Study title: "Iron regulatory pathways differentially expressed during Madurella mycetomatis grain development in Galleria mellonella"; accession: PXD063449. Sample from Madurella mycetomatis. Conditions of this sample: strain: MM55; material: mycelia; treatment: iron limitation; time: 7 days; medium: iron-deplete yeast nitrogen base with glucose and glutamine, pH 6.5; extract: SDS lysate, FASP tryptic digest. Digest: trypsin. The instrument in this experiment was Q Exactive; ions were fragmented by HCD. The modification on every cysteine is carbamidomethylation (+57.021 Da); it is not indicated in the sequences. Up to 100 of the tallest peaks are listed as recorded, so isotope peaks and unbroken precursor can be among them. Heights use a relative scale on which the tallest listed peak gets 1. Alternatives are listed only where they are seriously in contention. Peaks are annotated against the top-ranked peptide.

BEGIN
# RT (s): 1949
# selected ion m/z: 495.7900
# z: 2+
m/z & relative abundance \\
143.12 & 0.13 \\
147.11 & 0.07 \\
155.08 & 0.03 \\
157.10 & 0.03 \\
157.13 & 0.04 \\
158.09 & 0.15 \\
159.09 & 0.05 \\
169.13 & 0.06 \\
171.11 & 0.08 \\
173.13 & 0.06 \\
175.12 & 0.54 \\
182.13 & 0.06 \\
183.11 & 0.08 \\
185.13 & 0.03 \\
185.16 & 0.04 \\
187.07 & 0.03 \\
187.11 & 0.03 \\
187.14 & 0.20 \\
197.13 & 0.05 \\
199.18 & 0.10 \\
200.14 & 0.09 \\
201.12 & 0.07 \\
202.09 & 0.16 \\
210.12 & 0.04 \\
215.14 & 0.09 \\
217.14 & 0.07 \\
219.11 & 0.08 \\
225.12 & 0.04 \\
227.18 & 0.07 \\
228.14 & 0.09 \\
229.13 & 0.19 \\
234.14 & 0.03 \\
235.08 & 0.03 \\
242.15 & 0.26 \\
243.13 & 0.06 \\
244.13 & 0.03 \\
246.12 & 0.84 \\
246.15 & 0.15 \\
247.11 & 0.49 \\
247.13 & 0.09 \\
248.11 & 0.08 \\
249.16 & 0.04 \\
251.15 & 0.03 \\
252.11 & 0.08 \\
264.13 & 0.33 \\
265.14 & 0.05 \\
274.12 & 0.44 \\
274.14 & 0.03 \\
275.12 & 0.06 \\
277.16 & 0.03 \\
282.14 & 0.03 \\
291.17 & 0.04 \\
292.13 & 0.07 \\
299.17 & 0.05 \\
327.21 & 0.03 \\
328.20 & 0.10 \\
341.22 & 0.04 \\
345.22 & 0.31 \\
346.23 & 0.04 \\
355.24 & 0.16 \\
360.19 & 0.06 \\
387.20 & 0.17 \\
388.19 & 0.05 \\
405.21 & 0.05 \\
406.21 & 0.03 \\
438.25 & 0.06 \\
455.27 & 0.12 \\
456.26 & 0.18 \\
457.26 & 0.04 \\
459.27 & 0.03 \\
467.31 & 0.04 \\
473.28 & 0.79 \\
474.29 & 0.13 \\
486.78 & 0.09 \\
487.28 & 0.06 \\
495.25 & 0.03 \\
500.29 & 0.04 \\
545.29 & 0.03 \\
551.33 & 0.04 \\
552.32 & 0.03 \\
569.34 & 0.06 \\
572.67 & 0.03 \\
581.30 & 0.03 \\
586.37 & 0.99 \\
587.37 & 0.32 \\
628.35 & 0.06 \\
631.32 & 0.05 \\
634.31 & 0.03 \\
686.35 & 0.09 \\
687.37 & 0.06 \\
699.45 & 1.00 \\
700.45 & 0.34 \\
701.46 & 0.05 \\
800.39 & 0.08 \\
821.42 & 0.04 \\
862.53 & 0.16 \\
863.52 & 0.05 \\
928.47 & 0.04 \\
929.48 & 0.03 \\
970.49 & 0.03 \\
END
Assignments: 175.12 y1 +R; 246.15 y2 +A; 345.22 y3 +V; 473.28 y4 +Q; 586.37 y5 +I; 699.45 y6 +I; 292.13 b2 +QY; 405.21 b3 +I; 158.09 y1-NH3; 229.13 y2-NH3; 327.21 y3-H2O; 328.20 y3-NH3; 455.27 y4-H2O; 456.26 y4-NH3; 569.34 y5-NH3; 274.12 b2-H2O; 387.20 b3-H2O; 388.19 b3-NH3; 500.29 b4-H2O; 628.35 b5-H2O; 264.13 a2; 486.78 precursor-H2O++; 143.12 internal-VA-CO; 171.11 internal-VA; 199.18 internal-II-CO; 200.14 internal-QV-CO; 227.18 internal-II; 228.14 internal-QV; 242.15 internal-IQ; 249.16 internal-YI-CO; 277.16 internal-YI; 299.17 internal-QVA; 341.22 internal-IQV; 355.24 internal-IIQ; 265.14 a2 iso1; 275.12 b2-H2O iso1; 346.23 y3 iso1; 406.21 b3 iso1; 457.26 y4-NH3 iso1; 474.29 y4 iso1; 487.28 precursor-H2O++ iso1; 587.37 y5 iso1; 700.45 y6 iso1; 701.46 y6 iso2
Top hit: QYIIQVAR
Estimated probability: 99%
PTMs: none | Molecular formula: C45H75N13O12 | Calculated monoisotopic mass: 989.5658 Da | Protein: Trehalose phosphorylase (MMYC01_207158, A0A175W0C2) | Residues: 599-606 | Neutral mass: 989.565 Da | Order not fixed by the main ion series: Q1-Y2